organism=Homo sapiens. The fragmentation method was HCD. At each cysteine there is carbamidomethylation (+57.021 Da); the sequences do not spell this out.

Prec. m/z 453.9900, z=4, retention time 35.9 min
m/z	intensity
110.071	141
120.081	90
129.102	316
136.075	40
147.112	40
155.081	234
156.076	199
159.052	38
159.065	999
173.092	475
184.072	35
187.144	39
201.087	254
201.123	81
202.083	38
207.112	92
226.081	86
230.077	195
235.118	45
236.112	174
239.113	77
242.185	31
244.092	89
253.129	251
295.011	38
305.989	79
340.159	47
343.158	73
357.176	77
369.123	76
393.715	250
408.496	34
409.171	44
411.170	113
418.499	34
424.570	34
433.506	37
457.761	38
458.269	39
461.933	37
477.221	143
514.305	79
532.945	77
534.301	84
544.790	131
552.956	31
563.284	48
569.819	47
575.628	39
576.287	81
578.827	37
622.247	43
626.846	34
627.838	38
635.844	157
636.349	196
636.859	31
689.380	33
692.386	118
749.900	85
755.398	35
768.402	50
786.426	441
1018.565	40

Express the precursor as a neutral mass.
That works out to 1811.931 Da: (m/z − 1.00728) × 4.

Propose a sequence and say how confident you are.
AENDLNELKPLVHSPH
Match probability: 90%
Next best: none

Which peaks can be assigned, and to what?
156.08 [y_1] | 253.13 [y_2] | 340.16 [y_3] | 477.22 [y_4] | 239.11 [y_4(2+)] | 576.29 [y_5] | 689.38 [y_6] | 786.43 [y_7] | 393.72 [y_7(2+)] | 457.76 [y_8(2+)] | 514.31 [y_9(2+)] | 578.83 [y_10(2+)] | 635.84 [y_11(2+)] | 692.39 [y_12(2+)] | 461.93 [y_12(3+)] | 749.90 [y_13(2+)] | 201.09 [b_2] | 235.12 [y_2-H2O] | 768.40 [y_7-H2O] | 569.82 [y_10-H2O(2+)] | 626.85 [y_11-H2O(2+)] | 173.09 [a_2] | 202.08 [ND-CO internal] | 226.08 [EN-H2O internal] | 230.08 [ND internal] | 242.19 [LK internal] | 244.09 [EN internal] | 343.16 [NDL internal] | 357.18 [LNE internal] | 534.30 [PLVHS internal] | 110.07 [Imm-H] | 636.35 [y_11(2+)+i]

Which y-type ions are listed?
y1, y2, y3, y4, y5, y6, y7, y8, y9, y10, y11, y12 and y13.

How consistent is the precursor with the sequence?
Compared with the calculated m/z (453.9864), the error amounts to +7.9 ppm.

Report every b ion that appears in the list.
b2.

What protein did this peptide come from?
WD repeat-containing protein 26 (WDR26, Q9H7D7), residues 175 to 190.